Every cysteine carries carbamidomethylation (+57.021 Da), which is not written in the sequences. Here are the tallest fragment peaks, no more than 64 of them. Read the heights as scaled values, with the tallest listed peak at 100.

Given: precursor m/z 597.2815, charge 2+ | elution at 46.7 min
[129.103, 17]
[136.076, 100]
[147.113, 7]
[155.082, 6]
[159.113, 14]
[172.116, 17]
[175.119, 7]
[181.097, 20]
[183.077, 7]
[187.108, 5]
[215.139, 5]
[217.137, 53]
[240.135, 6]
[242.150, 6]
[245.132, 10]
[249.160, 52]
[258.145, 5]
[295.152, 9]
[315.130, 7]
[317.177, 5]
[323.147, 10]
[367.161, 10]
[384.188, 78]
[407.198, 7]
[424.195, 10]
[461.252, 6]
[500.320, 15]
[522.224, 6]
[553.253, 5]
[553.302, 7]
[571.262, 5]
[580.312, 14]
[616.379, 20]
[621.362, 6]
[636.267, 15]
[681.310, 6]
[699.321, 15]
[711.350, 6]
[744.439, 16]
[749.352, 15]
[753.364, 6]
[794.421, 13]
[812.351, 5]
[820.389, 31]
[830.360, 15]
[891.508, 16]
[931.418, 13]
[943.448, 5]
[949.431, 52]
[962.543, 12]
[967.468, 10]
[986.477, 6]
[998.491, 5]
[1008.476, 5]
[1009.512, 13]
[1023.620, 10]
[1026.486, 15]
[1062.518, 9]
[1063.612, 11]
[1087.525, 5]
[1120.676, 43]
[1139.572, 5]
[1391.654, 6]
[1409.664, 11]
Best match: MLEALNDMEK
Reliability: secure, 99%
Mods: none
Molecular formula: C49H84N12O18S2
Calculated monoisotopic mass: 1192.5468 Da
Precursor mass error: +1.4 ppm
Cleavages seen: 8 of 9
Residues whose order the peaks leave open: M8-E9
Identified fragments:
| m/z | ion |
|---|---|
| 217.14 | a2 |
| 949.43 | y8 |
| 820.39 | y7 |
| 129.10 | y1-H2O |
| 636.27 | y5 |
| 749.35 | y6 |
| 931.42 | y8-H2O |
| 245.13 | b2 |
| 1062.52 | y9 |
| 147.11 | y1 |
| 407.20 | y3 |
| 522.22 | y4 |
| 258.15 | y2-H2O |
Probable second peptide in the scan: EKEEVITAFQAELKR, 3+, precursor 597.66. Ions: y1 175.12, y5 616.38, y6 744.44, y7 891.51, y8 962.54

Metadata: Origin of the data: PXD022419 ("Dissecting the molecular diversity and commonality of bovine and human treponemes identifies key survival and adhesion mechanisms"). Recorded for this sample: organism: Treponema phagedenis; material: cell pellet. The proteins had been digested by trypsin. The data come from Q Exactive.